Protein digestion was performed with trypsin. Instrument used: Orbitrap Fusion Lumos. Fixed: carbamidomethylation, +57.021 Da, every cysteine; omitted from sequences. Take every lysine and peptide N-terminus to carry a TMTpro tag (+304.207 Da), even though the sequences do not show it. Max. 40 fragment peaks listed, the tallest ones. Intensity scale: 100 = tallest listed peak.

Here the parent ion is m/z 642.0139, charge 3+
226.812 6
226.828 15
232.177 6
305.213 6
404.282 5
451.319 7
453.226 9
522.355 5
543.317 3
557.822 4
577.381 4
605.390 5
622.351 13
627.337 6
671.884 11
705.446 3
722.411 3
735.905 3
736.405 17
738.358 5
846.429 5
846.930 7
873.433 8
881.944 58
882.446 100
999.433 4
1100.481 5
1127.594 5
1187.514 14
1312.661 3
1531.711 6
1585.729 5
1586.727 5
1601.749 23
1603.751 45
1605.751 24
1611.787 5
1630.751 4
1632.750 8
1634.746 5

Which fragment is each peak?
453.226 y3 +MFR
738.358 y6 +GVE
999.433 y8 +CT
1100.481 y9 +T
1187.514 y10 +S
543.317 b4++
622.351 b6++ +TG
671.884 b7++ +V
736.405 b8++ +E
305.213 tag ion

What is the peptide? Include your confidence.
KSTCTGVEMFR (99%)

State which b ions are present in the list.
b4, b6, b7 and b8.

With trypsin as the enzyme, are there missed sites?
1 (after K1).

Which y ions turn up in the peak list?
y3, y6, y8, y9 and y10.

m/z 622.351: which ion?
The signal at m/z 622.351 is annotated b6++: the first 6 residues (KSTCTG), charge 2+.